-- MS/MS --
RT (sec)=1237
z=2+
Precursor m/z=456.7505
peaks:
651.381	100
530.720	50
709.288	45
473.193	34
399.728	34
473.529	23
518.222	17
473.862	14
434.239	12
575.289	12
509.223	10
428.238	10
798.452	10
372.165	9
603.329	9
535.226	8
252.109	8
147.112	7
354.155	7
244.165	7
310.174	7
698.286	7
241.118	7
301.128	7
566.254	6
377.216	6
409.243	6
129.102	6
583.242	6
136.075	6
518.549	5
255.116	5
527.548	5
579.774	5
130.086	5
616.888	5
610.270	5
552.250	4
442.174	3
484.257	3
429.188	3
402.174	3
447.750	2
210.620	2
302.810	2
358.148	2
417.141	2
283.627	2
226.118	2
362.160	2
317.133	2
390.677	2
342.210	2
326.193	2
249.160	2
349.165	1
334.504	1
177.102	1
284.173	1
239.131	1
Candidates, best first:
1. GGFGK[Carbamidomethyl]VYK [75%]
Measured neutral mass: 911.486 Da
Peak labels: y1-H2O at 129.102 | y1-NH3 at 130.086 | imm. Y at 136.075 | y1 at 147.112 | b4-H2O at 301.128 | y2 at 310.174 | y5++ at 326.193 | internal GK[Carbamidomethyl]V at 342.210 | y6++ at 399.728 | y3 at 409.243 | y7++ at 428.238 | b6 at 603.329 | y5 at 651.381 | y6 at 798.452

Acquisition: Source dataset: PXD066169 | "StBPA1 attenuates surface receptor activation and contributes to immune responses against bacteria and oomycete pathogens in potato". The sample under study is from Solanum tuberosum. The sample: material: recombinant protein (GST-StBPA) in vitro kinase reaction; treatment: MBP-StBAK1 kinase domain. Cleaved with trypsin. Source instrument: Q Exactive.